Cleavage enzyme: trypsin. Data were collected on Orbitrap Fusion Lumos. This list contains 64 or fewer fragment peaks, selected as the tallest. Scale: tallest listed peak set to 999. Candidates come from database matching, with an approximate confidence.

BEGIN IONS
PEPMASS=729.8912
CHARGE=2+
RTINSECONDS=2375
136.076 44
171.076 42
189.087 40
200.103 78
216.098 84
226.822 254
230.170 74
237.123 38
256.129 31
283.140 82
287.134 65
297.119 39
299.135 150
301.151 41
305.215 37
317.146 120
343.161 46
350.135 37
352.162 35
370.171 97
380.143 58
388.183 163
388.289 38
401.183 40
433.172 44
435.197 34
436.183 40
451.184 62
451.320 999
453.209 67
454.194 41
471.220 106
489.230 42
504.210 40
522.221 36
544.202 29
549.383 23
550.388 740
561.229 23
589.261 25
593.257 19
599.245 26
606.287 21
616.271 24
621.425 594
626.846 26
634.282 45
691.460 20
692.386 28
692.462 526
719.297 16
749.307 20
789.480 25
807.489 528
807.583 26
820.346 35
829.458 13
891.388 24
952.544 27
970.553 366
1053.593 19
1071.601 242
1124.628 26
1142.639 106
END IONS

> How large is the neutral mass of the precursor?
M = (m/z − 1.00728) × 2 = 1457.768 Da.

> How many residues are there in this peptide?
11 residues in total.

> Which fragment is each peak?
y1 +K[+304.2071] at 451.320; y2 +V at 550.388; y3 +A at 621.425; y4 +A at 692.462; y5 +D at 807.489; y6 +Y at 970.553; y7 +T at 1071.601; y8 +A at 1142.639; b2 +TS at 189.087; b3 +Q at 317.146; b4 +A at 388.183; b5 +T at 489.230; y5-H2O at 789.480; y6-H2O at 952.544; y7-H2O at 1053.593; y8-H2O at 1124.628; y9-H2O++ at 626.846; b2-H2O at 171.076; b3-H2O at 299.135; b4-H2O at 370.171; b5-H2O at 471.220; b6-H2O at 634.282; b7-H2O at 749.307; b8-H2O at 820.346; b9-H2O at 891.388; int. QA at 200.103; int. SQ at 216.098; int. QAT-H2O at 283.140; int. SQA at 287.134; int. QAT at 301.151; int. YDA at 350.135; int. TYD at 380.143; int. ATYD at 451.184; immonium Y at 136.076; whole tag at 305.215

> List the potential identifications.
TSQATYDAAVK[+304.2071]
How sure: 0.99

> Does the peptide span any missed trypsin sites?
Missed sites: 0.

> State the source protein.
Uncharacterized protein (Bd2212, Q6ML11), residues 496 to 506.

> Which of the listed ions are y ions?
y1, y2, y3, y4, y5, y6, y7 and y8.

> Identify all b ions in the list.
b2, b3, b4 and b5.